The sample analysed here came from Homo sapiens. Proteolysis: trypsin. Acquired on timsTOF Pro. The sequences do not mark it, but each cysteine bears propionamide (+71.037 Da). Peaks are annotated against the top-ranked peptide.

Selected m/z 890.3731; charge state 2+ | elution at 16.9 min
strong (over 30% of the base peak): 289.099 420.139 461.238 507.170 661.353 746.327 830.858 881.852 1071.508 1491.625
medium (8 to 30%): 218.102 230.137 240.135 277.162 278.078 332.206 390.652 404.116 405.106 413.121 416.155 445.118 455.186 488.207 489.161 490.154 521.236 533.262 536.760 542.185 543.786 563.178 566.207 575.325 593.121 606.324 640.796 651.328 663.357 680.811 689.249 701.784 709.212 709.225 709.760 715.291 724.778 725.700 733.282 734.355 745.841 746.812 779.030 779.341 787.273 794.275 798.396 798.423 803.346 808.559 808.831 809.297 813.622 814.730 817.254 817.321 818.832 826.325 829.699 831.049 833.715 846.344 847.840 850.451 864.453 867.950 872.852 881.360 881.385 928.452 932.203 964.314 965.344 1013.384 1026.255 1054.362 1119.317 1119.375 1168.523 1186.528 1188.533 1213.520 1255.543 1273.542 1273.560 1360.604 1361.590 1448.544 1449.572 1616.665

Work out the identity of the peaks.
289.099 [b2], 420.139 [b3], 461.238 [y4], 489.161 [b4-H2O], 507.170 [b4], 661.353 [y6], 680.811 [y13++], 709.225 [b6], 724.778 [b13++], 746.327 [y14++], 798.423 [y7], 803.346 [y15++], 817.321 [b15++], 881.360 [precursor-H2O++], 881.852 [precursor-NH3++], 964.314 [b9-H2O], 1071.508 [y10], 1119.375 [b10], 1168.523 [y11-H2O], 1186.528 [y11], 1255.543 [y12-H2O], 1273.560 [y12], 1360.604 [y13], 1448.544 [b13], 1491.625 [y14]

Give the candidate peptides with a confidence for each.
CNMSSDGSEHSLEGQK
Match confidence: 99%

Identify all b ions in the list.
b2, b3, b4, b6, b10, b13 and b15.

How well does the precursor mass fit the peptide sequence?
Computed m/z 890.3673, giving +6.6 ppm error.

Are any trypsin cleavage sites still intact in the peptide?
Missed sites: 0.